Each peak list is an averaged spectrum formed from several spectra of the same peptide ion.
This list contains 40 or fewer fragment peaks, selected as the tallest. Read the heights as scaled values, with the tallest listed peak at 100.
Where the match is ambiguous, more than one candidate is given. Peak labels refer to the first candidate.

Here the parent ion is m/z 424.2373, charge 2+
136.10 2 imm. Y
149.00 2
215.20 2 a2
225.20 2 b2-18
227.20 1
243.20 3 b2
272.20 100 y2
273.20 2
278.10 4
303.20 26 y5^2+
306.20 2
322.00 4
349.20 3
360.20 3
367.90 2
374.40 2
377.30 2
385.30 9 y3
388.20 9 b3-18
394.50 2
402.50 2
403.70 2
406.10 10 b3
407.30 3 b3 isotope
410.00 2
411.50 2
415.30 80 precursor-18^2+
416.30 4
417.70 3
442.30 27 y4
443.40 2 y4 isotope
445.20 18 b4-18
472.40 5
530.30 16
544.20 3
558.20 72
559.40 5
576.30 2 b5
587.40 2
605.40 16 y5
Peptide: ELYGLPR (0.99)
PTMs: none
Chemical formula: C39H62N10O11
Calculated monoisotopic mass: 846.4600 Da
Share of listed intensity explained: 68%
Bonds covered: 4 of 6
Protein match: Acetyl-CoA carboxylase (cut6, P78820)
Residues: 430-436
Order not shown by the fragments: E1-L2, P6-R7

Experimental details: Origin (species): Schizosaccharomyces pombe. Fragmentation: CID. Fragment masses are of low resolution, good to about 0.5 m/z.